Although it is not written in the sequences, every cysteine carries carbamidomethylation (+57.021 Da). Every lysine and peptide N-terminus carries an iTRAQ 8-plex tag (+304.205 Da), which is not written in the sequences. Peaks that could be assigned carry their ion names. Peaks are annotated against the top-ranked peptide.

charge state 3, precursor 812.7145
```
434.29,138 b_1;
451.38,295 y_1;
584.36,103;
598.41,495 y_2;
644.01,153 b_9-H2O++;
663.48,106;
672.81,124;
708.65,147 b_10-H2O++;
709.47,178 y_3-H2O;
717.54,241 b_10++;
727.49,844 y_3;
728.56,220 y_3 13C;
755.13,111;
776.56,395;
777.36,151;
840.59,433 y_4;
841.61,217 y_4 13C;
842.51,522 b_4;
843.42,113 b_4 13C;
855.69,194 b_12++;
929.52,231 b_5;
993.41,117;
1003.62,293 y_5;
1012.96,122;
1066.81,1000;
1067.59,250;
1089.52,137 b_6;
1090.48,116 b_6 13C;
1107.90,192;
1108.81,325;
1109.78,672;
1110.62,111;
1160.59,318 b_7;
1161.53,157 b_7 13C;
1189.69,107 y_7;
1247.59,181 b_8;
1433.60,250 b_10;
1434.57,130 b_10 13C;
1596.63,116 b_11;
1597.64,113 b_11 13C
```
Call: ECTFSCASGEYLEM[Oxidation]K, probability 0.99
Modified residues: oxidation on M14 | Chemical formula: C89[13C]14H162N24[15N]2O35S3 | Calculated mass: 2435.1268 Da | Precursor error: -2.1 ppm | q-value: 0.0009 | Order not shown by the fragments: C2-F4, G9-E10

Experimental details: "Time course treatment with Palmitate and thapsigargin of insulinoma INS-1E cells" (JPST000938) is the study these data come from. Derived from Rattus rattus. Sample details: material: INS-1E insulinoma cells; strain: INS-1E. Enzyme used for proteolysis: trypsin. Mass spectrometer: LTQ Orbitrap Velos. Fragmentation method: CID. Fragment m/z values are accurate only to about 0.5.